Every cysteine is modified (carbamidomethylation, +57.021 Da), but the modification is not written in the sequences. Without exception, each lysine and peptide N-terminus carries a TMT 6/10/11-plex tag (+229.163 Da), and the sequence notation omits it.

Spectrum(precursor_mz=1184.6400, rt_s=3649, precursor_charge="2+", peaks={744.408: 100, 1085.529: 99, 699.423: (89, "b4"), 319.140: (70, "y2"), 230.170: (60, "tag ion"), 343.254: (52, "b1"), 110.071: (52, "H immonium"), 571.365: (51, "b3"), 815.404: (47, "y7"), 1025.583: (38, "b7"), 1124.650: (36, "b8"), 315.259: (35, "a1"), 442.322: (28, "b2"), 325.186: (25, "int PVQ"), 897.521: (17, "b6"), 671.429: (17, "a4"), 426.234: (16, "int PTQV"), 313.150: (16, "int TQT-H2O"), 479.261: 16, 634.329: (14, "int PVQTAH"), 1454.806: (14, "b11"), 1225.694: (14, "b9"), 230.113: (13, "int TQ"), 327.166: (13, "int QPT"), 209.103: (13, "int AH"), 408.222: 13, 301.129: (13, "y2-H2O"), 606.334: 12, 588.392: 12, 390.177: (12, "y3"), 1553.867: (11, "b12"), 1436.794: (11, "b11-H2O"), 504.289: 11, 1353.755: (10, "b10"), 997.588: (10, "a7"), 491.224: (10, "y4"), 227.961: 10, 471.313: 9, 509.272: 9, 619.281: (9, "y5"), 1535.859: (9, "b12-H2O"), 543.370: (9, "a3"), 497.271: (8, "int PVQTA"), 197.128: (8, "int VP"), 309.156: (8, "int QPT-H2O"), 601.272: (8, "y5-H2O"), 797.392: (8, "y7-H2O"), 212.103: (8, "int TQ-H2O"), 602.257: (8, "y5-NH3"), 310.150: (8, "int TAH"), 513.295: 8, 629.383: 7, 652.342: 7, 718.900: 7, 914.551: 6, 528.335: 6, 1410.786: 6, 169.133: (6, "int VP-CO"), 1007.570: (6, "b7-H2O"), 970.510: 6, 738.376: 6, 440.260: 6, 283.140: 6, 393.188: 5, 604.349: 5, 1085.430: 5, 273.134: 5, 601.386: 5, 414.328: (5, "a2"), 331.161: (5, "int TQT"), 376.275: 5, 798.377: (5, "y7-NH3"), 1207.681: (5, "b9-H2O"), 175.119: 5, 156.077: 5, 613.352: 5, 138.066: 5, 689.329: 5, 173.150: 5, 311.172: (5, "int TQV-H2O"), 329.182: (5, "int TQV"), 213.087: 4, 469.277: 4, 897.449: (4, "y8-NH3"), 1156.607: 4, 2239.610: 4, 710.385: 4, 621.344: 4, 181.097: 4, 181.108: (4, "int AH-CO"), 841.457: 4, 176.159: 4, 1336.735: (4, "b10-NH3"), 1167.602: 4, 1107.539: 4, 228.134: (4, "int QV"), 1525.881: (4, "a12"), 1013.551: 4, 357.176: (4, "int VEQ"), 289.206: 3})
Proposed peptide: IVEQPTQVTQTVPVQTAHY
Chance of being right: 0.99
PTMs: only the fixed ones | Chemical formula: C103[13C]4H171N26[15N]O33 | Precursor mass error: +0.7 ppm | Bond coverage: 15 of 18 | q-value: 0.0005

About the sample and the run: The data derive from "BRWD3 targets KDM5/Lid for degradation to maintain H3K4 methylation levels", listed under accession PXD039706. The sample was taken from Drosophila melanogaster. Conditions of this sample: material: embryos; time: 18-24 h after egg laying; extract: anti-HA immunoprecipitation; mixed conditions: BRWD3-HA IP and Oregon-R control IP, 3 replicates each. Digestion was done with trypsin. The instrument was Orbitrap Fusion, and the fragmentation method was HCD.